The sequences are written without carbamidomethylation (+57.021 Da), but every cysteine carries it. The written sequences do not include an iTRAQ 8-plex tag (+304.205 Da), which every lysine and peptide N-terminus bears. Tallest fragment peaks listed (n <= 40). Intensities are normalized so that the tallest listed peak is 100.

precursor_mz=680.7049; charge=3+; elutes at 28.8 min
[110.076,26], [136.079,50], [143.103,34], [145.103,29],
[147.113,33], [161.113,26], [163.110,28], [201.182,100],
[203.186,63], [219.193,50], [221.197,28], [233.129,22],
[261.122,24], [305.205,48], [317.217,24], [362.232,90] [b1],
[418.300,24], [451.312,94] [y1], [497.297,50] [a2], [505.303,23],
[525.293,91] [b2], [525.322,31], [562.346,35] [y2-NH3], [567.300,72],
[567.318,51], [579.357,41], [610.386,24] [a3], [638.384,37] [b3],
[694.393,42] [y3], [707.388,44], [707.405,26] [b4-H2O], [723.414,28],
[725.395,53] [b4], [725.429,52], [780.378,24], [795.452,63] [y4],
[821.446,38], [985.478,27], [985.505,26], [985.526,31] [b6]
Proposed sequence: GYISPYFITDQK
Certainty: firm
Formula: C82[13C]14H146N20[15N]2O26
Precursor error: -12.7 ppm
Cleavages seen: 8 of 11
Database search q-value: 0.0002
From protein: Chaperonin CPN60-like 2 (Ahy_A09g046152, A0A445BNZ5)
Residues: 228-239

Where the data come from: The origin of the sample is Arachis hypogaea. Digestion: trypsin. Run on TripleTOF 5600.